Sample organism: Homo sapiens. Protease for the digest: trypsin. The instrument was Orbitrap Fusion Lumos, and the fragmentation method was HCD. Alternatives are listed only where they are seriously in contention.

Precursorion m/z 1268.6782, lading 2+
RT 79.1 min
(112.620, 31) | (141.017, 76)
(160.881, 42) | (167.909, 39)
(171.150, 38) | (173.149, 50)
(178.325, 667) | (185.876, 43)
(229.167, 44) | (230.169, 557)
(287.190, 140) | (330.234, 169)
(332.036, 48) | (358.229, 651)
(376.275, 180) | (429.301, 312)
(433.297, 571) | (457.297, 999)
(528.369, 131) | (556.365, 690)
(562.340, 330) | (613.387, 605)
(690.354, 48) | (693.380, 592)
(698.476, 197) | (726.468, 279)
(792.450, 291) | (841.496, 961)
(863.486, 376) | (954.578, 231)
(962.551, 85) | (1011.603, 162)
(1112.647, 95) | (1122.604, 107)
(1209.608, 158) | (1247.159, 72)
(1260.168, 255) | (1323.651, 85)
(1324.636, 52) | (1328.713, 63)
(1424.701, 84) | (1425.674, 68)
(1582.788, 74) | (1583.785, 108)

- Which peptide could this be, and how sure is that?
  [+229.1629]-GAVVGIDLGTTNSC[+57.0215]VAVMEGK[+229.1629] 99%

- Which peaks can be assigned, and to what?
  m/z 376.275: y1
m/z 433.297: y2
m/z 562.340: y3
m/z 693.380: y4
m/z 792.450: y5
m/z 863.486: y6
m/z 962.551: y7
m/z 1209.608: y9
m/z 1323.651: y10
m/z 1424.701: y11
m/z 1582.788: y13
m/z 287.190: b1
m/z 358.229: b2
m/z 457.297: b3
m/z 556.365: b4
m/z 613.387: b5
m/z 726.468: b6
m/z 841.496: b7
m/z 954.578: b8
m/z 1011.603: b9
m/z 1112.647: b10
m/z 330.234: a2
m/z 429.301: a3
m/z 528.369: a4
m/z 698.476: a6
m/z 1260.168: p-NH3++
m/z 230.169: intact tag
m/z 1583.785: y13 iso1